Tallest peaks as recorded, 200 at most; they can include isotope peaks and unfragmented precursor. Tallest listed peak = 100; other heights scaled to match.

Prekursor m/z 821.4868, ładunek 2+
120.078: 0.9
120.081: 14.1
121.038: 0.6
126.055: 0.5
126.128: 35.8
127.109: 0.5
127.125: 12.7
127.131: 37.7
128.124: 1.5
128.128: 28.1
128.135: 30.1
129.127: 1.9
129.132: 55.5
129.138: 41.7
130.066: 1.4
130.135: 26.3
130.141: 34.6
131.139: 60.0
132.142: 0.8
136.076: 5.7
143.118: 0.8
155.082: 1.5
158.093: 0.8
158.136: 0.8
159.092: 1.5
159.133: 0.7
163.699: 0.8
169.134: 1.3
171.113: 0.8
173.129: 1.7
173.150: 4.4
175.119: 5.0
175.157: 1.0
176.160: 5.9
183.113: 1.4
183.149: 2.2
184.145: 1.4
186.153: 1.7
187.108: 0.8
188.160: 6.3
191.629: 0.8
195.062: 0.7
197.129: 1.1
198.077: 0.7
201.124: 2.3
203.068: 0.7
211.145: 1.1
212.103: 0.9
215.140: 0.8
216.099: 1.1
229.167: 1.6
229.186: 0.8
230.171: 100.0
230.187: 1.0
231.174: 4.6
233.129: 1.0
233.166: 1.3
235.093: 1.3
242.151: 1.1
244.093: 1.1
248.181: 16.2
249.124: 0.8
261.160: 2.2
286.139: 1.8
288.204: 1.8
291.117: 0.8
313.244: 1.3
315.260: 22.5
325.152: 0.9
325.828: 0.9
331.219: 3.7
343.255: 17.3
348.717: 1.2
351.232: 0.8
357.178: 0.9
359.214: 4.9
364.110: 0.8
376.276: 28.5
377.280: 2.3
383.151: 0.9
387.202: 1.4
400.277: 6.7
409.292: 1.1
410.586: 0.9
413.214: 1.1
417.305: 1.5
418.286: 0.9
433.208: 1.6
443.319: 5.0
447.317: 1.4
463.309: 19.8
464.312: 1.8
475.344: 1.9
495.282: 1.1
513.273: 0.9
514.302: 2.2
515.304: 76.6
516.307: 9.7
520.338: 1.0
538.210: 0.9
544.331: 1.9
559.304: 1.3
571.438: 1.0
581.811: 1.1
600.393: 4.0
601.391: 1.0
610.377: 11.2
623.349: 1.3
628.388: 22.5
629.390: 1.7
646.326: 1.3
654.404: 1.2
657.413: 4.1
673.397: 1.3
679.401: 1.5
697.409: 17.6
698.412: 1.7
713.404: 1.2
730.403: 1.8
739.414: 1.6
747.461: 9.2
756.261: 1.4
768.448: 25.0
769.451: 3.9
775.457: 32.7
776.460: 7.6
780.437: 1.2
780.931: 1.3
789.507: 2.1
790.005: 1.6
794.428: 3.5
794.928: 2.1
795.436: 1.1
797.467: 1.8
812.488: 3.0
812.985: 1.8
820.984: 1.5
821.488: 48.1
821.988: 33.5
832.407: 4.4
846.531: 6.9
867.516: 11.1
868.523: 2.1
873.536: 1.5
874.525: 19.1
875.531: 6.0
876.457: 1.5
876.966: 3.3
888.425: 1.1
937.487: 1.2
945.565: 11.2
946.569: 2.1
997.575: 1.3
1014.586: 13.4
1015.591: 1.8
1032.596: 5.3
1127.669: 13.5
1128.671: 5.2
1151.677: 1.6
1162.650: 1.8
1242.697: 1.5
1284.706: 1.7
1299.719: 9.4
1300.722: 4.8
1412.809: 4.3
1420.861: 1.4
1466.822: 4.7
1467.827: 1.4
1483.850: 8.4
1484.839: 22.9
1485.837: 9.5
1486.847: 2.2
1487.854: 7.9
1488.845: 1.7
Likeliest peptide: [TMT6plex]-IGDLFVASFSK[TMT6plex]
Match confidence: high, 99%
Elemental formula: C72[13C]8H126N14[15N]2O20
Theoretical neutral mass: 1640.9543 Da
Precursor error: +2.9 ppm
Cleavages seen: 10 of 10
Precursor neutral mass: 1640.959 Da
Identified fragments: immonium F at 120.081, tag reporter at 126.128, tag reporter at 127.125, tag reporter at 127.131, tag reporter at 128.124, tag reporter at 128.128, tag reporter at 128.135, tag reporter at 129.127, tag reporter at 129.132, tag reporter at 129.138, tag reporter at 130.135, tag reporter at 130.141, tag reporter at 131.139, tag reporter 13C at 132.142, internal VA-CO at 143.118, internal VA at 171.113, cleaved tag at 230.171, cleaved tag 13C at 231.174, internal LF-CO at 233.166, internal LF at 261.160, internal GDL at 286.139, a1 at 315.260, b1 at 343.255, y1 at 376.276, y1 13C at 377.280, b2 at 400.277, internal GDLF at 433.208, y2 at 463.309, y2 13C at 464.312, b3 at 515.304, b3 13C at 516.307, a4 at 600.393, y3 at 610.377, b4 at 628.388, b4 13C at 629.390, y4-H2O at 679.401, y4 at 697.409, y4 13C at 698.412, a5 at 747.461, y5 at 768.448, y5 13C at 769.451, b5 at 775.457, b5 13C at 776.460, parent-H2O 2+ at 812.488, parent-H2O 2+ 13C at 812.985, parent 2+ at 821.488, parent 2+ 13C at 821.988, a6 at 846.531, y6 at 867.516, y6 13C at 868.523, b6 at 874.525, b6 13C at 875.531, b7 at 945.565, b7 13C at 946.569, y7 at 1014.586, y7 13C at 1015.591, b8 at 1032.596, y8 at 1127.669, y8 13C at 1128.671, y9 at 1242.697, y10 at 1299.719, y10 13C at 1300.722

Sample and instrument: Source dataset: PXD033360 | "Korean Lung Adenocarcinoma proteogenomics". Source species: Homo sapiens. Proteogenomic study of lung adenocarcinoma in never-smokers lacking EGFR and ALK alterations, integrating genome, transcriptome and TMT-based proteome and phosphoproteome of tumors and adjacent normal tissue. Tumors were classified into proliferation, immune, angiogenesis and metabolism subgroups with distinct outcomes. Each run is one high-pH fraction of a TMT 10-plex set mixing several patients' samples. Enzyme: trypsin. The measurements used Q Exactive as the mass spectrometer and HCD for fragmentation.